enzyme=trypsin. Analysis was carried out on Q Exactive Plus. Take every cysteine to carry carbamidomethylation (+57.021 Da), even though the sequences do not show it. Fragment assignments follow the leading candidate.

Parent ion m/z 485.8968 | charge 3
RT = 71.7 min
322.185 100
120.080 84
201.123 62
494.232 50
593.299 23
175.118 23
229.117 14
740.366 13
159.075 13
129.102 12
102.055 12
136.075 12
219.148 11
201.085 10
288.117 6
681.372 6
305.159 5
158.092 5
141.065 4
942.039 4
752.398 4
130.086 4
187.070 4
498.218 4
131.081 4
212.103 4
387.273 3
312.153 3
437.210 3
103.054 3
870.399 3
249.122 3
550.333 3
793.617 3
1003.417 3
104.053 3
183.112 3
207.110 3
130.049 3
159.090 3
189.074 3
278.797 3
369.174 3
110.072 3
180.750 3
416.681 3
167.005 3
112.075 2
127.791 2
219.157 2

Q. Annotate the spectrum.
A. 175.12 y1; 322.19 y2; 437.21 y3; 494.23 y4; 593.30 y5; 740.37 y6; 229.12 b2; 158.09 y1-NH3; 305.16 y2-NH3; 312.15 b3-H2O; 369.17 b4-H2O; 498.22 b5-H2O; 201.12 a2; 131.08 TG-CO internal; 141.07 TG-H2O internal; 159.08 TG internal; 187.07 GE internal; 201.09 EA internal; 288.12 TGE internal; 102.06 immonium E; 120.08 immonium F

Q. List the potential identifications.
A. DLTGEAEFVGDFR [0.99]